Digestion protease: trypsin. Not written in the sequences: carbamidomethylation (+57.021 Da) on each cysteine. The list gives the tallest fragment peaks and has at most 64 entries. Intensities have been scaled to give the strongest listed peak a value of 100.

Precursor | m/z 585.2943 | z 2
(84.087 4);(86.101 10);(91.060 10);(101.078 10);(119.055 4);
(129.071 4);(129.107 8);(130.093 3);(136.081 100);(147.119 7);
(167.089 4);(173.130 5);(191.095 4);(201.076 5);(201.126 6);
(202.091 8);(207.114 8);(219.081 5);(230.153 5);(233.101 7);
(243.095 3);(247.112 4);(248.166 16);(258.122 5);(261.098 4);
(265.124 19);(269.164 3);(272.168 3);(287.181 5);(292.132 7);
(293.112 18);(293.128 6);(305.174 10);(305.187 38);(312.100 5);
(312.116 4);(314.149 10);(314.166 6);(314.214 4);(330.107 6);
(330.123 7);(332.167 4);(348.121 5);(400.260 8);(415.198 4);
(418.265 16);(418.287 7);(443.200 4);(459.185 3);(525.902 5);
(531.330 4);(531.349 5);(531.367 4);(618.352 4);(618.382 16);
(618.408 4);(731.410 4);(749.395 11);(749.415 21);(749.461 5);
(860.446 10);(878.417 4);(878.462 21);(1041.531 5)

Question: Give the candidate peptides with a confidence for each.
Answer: {"GAYEMSLIGTK": 0.99}

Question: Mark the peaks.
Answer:
m/z 248.166: y2
m/z 305.187: y3
m/z 418.265: y4
m/z 531.349: y5
m/z 618.382: y6
m/z 749.415: y7
m/z 878.462: y8
m/z 1041.531: y9
m/z 129.071: b2
m/z 292.132: b3
m/z 230.153: y2-H2O
m/z 287.181: y3-H2O
m/z 400.260: y4-H2O
m/z 731.410: y7-H2O
m/z 860.446: y8-H2O
m/z 314.149: internal MSL-H2O
m/z 330.107: internal EMS-H2O
m/z 332.167: internal MSL
m/z 348.121: internal EMS

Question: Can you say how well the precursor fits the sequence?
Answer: The calculated m/z equals 585.2972; accordingly, the error equals -4.9 ppm.

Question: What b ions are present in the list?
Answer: b2 and b3.